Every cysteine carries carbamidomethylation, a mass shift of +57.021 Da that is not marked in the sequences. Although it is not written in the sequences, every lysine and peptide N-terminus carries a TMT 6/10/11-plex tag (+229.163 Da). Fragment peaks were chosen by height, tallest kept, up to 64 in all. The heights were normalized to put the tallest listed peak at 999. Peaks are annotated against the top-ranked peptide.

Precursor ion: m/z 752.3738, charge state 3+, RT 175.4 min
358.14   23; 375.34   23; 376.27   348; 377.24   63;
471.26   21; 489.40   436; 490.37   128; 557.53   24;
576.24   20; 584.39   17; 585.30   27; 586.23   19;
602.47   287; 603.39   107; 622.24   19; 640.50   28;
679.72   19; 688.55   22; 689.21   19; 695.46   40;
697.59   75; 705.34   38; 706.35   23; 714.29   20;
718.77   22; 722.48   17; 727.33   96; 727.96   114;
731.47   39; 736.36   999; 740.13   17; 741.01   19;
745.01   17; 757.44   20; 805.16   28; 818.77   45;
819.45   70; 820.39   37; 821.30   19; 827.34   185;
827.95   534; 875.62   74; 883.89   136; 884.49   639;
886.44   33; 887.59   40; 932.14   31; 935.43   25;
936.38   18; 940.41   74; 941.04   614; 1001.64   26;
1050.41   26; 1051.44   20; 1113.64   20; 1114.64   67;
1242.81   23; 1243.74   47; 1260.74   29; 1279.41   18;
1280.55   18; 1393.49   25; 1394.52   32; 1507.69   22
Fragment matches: 375.34 [y4^2]; 376.27 [y1]; 377.24 [y1 iso1]; 489.40 [y2]; 490.37 [y2 iso1]; 576.24 [b2]; 602.47 [y3]; 640.50 [b8^2]; 705.34 [b3]; 706.35 [b3 iso1]; 731.47 [y4-H2O]; 827.34 [b11^2]; 883.89 [b12^2]; 935.43 [b5]; 936.38 [b5 iso1]; 940.41 [b13^2]; 1050.41 [b6]; 1051.44 [b6 iso1]; 1279.41 [b8]; 1393.49 [b9]
Candidate sequences:
1. CWEDDDNDNLFLIK (confidence 99%)
PTMs: only the fixed ones; Calculated mass: 2254.0982 Da; Explained intensity: 32%; Bond coverage: 10 of 13; Species: Homo sapiens; Precursor neutral mass: 2254.100 Da

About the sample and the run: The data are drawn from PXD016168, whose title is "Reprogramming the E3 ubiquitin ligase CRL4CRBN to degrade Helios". In terms of species, the sample is from Homo sapiens. Recorded for this sample: run type: fraction series; strain: Jurkat; material: cells; health: T-cell acute lymphoblastic leukemia cell line; time: 4 hours; tmt channels: vehicle (DMSO) x3, ALV1 1 µM, ALV2 1 µM; fraction: 9. The digesting enzyme was trypsin. Fragmentation by CID; spectra measured on Orbitrap Fusion Lumos. Fragment m/z values are accurate only to about 0.5.